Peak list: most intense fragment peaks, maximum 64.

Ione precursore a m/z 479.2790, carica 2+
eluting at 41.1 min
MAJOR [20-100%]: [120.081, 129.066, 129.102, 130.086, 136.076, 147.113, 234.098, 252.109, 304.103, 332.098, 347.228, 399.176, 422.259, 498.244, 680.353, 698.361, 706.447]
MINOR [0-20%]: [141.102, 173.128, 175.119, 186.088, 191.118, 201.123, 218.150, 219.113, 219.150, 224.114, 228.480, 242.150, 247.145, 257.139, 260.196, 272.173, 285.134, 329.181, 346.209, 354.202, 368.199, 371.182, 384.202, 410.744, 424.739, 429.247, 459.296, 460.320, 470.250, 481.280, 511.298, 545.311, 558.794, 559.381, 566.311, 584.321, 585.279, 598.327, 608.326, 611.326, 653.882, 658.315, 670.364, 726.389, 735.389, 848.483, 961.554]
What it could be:
1. GGHFVISIK [99%]
Mods: none
Explained intensity: 61%
Protein: rRNA 2'-O-methyltransferase fibrillarin (FBL, P22087)
Position in protein: 257-265
Species: Homo sapiens
Measured neutral mass: 956.543 Da
Matched peaks: y1 = 147.113, y2 = 260.196, y3 = 347.228, y5 = 559.381, y6 = 706.447, y7^2 = 422.259, b3 = 252.109, b4 = 399.176, b5 = 498.244, b6 = 611.326, b7 = 698.361, y1-H2O = 129.102, y1-NH3 = 130.086, b3-H2O = 234.098, b7-H2O = 680.353, a3 = 224.114, a4 = 371.182, a5 = 470.250, a7 = 670.364, internal IS-CO = 173.128, internal IS = 201.123, internal FV-CO = 219.150, internal FV = 247.145, internal HF-CO = 257.139, internal HF = 285.134, internal HFV = 384.202, imm. F = 120.081

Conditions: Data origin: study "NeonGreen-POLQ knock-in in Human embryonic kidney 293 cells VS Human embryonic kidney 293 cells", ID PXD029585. Source species: Homo sapiens. The digest was prepared with trypsin. The instrument was Orbitrap Exploris 480, and the fragmentation method was HCD.